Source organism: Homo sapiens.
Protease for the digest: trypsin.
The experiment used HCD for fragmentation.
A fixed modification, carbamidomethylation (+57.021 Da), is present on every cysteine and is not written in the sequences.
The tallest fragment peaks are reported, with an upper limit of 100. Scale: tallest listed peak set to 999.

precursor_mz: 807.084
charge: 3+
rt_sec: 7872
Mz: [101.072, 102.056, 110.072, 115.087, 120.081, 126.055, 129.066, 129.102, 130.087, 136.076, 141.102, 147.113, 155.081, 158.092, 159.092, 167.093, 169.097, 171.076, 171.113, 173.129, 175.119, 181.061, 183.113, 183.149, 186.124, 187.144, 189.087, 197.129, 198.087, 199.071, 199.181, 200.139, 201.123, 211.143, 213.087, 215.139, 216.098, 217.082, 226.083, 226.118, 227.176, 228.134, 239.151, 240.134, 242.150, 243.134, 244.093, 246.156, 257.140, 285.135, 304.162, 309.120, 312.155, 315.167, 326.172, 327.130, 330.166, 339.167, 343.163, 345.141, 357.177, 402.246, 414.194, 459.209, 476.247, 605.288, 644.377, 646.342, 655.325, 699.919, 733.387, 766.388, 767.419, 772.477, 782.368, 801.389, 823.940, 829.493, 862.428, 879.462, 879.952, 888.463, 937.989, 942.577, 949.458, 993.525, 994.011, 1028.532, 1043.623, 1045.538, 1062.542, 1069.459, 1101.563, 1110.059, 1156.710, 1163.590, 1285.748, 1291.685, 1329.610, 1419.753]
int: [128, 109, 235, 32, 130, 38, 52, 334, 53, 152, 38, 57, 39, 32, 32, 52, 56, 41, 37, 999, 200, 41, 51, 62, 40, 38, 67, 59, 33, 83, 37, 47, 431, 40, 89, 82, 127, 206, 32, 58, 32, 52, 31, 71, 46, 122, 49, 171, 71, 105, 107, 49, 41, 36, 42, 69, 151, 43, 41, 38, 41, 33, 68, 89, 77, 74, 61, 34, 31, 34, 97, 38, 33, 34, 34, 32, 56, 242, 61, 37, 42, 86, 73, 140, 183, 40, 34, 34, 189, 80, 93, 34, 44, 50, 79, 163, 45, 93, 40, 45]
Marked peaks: 173.129: a2+, 201.123: b2+, 217.082: internal-ES, 175.119: y1+, 949.458: y8+, 246.156: y2+, 1163.590: y10+, 330.166: b3+, 101.072: immonium Q, 216.098: internal-SQ, 243.134: internal-LE, 102.056: immonium E, 733.387: y6+, 1062.542: y9+, 1291.685: y11+, 888.463: y15++, 199.071: internal-ES-H2O, 215.139: internal-TL, 1045.538: y18++, 476.247: y4+, 605.288: y5+, 937.989: y16++, 327.130: internal-ESQ-H2O, 189.087: internal-ES-CO, 862.428: y7+, 197.129: internal-TL-H2O, 823.940: y14++, 228.134: internal-QV, 183.113: b2-H2O+, 1110.059: y19++, 244.093: internal-EN, 200.139: internal-QV-CO, 242.150: internal-LQ, 1419.753: y12+, 339.167: internal-QVE-H2O, 879.952: y15-NH3++, 312.155: b3-H2O+, 343.163: internal-VEN, 357.177: internal-QVE, 187.144: internal-TL-CO, 345.141: internal-ESQ, 879.462: y15-H2O++, 315.167: internal-SQV, 646.342: y11++, 198.087: internal-SQ-H2O, 158.092: y1-NH3+, 226.083: internal-EN-H2O
Best hit: SLESQVENLQKTLSEKETEAR, firm
Modifications: none; Chemical formula: C100H171N29O40; Monoisotopic mass: 2418.2238 Da; Intensity explained: 58%; Bonds covered: 16 of 20; From protein: Nucleoprotein TPR (TPR, P12270); Residues: 1492-1512; Taxon: Homo sapiens; Stretches of unproven order: S1-L2, S4-Q5, N8-L9, T18-E19